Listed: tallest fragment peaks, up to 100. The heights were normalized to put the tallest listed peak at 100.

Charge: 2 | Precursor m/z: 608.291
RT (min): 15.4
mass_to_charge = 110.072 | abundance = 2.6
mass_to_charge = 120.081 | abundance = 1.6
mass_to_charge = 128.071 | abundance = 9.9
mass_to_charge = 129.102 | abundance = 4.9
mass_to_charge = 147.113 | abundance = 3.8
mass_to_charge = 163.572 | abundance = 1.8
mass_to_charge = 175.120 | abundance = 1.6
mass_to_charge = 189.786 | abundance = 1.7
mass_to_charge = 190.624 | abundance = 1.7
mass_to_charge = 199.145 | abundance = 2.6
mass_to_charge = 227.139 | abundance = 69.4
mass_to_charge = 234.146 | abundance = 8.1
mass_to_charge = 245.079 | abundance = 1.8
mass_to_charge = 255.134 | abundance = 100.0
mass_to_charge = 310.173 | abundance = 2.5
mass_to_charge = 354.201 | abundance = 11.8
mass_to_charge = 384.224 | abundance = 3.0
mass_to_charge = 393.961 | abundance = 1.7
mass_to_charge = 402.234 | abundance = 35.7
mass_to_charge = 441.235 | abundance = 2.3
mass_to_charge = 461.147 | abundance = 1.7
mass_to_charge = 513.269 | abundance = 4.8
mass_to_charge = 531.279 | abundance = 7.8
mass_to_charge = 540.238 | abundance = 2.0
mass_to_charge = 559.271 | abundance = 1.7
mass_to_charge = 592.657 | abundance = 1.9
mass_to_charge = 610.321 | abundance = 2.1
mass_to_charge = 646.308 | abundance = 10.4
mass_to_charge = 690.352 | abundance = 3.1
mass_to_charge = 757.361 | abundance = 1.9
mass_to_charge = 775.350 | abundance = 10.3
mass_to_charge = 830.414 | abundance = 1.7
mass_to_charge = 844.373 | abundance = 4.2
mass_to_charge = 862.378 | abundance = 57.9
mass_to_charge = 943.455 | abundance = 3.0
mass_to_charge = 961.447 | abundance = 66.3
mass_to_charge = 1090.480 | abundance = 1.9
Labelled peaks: y1 (147.113) | y2 (234.146) | y4 (402.234) | y5 (531.279) | y6 (646.308) | y7 (775.350) | y8 (862.378) | y9 (961.447) | y10 (1090.480) | b2 (255.134) | b3 (354.201) | b4 (441.235) | y1-H2O (129.102) | y4-H2O (384.224) | y5-H2O (513.269) | y8-H2O (844.373) | a2 (227.139) | ED internal (245.079)
ID: [Delta:H(2)C(2)]-VEVSEDEPASK, highly likely
Modifications: an acetaldehyde adduct on the N-terminus | Explained intensity: 90% | Bond coverage: 9 of 10 | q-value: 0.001 | Protein: Surfeit locus protein 6 (SURF6, O75683) | Location: 203-213 | Stretches of unproven order: P8-A9

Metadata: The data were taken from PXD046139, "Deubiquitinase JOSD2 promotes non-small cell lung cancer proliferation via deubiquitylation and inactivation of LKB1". This sample is of Homo sapiens origin. Recorded for this sample: material: cell lysate affinity pull-down. The sample was digested using trypsin. The fragmentation method was HCD, and the measurements were made on Q Exactive Plus.